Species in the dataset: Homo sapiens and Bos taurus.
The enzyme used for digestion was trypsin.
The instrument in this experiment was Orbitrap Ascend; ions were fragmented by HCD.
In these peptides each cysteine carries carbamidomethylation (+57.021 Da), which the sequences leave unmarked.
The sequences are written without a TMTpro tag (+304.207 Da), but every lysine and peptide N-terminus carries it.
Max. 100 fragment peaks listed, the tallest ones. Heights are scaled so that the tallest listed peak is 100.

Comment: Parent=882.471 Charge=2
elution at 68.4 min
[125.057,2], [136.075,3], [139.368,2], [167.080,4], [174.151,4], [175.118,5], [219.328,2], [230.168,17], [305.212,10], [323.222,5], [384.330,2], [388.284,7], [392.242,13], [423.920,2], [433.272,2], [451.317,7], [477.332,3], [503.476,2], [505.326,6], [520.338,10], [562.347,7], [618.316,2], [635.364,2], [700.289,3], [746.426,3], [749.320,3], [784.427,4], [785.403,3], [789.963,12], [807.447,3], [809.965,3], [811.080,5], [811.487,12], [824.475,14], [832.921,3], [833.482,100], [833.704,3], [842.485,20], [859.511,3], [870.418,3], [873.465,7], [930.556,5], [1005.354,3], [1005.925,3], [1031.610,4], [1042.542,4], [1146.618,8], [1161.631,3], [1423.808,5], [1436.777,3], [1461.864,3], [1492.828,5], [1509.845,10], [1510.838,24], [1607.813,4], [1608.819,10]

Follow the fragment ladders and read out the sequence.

Precursor record: m/z 882.471 | charge 2+ | neutral mass 1762.927 Da.

b series | from N-terminus | start H+ (1.007):
b1 392.242: +391.235 = S with the terminal +304.21
b2 505.326: +113.084 = L/I
b3 562.347: +57.021 = G
b5 746.426: +184.079 = perhaps P + S (order unknown)
b6 859.511: +113.085 = L/I
b7 930.556: +71.045 = A
b8 1031.610: +101.054 = T
b9 1146.618: +115.008 = D
Delta (MH+ - H2O - last b): 599.31 = a gap, left open

Result: SLG{184.079}LATD{599.31}, incomplete where a mass is shown. Mass does not tell L from I, so L stands for either.

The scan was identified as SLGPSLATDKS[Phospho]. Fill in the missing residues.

184.079 = PS (calculated 184.085)
599.31 = K[TMTpro]S[Phospho] (calculated 599.300)
Peptide mass: 1762.936 Da (calculated).

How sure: secure
Fragment matches:
  305.21 whole tag
  392.24 b1
  477.33 a2
  505.33 b2
  520.34 y2-98
  562.35 b3
  618.32 y2
  635.36 y3-98
  746.43 b5
  789.96 b10^2
  807.45 y5-98
  833.48 parent-98^2
  859.51 b6
  873.47 parent-18^2
  930.56 b7
  1031.61 b8
  1146.62 b9
  1161.63 y9-98